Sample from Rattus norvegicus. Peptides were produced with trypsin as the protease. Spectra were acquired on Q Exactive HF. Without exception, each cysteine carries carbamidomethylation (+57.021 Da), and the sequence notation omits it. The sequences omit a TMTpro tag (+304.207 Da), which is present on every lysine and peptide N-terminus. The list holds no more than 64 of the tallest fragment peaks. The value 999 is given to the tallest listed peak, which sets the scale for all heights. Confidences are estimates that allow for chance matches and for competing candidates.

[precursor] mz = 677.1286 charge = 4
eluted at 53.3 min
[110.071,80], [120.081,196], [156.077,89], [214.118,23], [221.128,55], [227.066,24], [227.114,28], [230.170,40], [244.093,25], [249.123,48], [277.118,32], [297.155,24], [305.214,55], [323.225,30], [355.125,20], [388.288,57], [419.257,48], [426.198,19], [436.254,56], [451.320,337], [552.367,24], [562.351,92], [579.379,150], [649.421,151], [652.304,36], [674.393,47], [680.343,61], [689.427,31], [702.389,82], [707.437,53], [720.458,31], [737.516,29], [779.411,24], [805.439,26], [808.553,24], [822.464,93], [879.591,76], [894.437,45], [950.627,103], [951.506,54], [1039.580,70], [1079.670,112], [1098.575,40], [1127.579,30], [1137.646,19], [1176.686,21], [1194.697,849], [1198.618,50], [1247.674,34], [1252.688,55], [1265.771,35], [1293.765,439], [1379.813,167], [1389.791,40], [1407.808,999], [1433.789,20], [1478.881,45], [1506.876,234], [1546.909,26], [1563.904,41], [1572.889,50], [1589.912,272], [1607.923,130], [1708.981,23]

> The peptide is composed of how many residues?
16 amino acid residues.

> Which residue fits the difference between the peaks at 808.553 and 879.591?
Gap of 71.038 observed, consistent with residue mass 71.037 for alanine (A).

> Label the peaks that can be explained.
y1 +K at 451.320; y2 +Q at 579.379; y3 +Q at 707.437; y4 +D at 822.464; y5 +E at 951.506; y6 +F at 1098.575; b1 +K at 737.516; b2 +A at 808.553; b3 +A at 879.591; b4 +A at 950.627; b5 +E at 1079.670; b6 +D at 1194.697; b7 +V at 1293.765; b8 +N at 1407.808; b9 +V at 1506.876; b10 +T at 1607.923; y2-NH3 at 562.351; y3-H2O at 689.427; y4-NH3 at 805.439; b6-H2O at 1176.686; b8-H2O at 1389.791; b10-H2O at 1589.912; a7 at 1265.771; a8 at 1379.813; a9 at 1478.881; internal VN at 214.118; internal TF-CO at 221.128; internal DQ at 244.093; internal TF at 249.123; internal FE at 277.118; imm. F at 120.081; whole tag at 305.214

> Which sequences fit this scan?
1. KAAAEDVNVTFEDQQK - 99%
Looks chimeric with: MPM[Oxidation]VDSEAQAPTK, 3+, precursor 677.02. Ions: y2 at 552.367; y3 at 649.421; b3 at 680.343; y4 at 720.458; b4 at 779.411; b5 at 894.437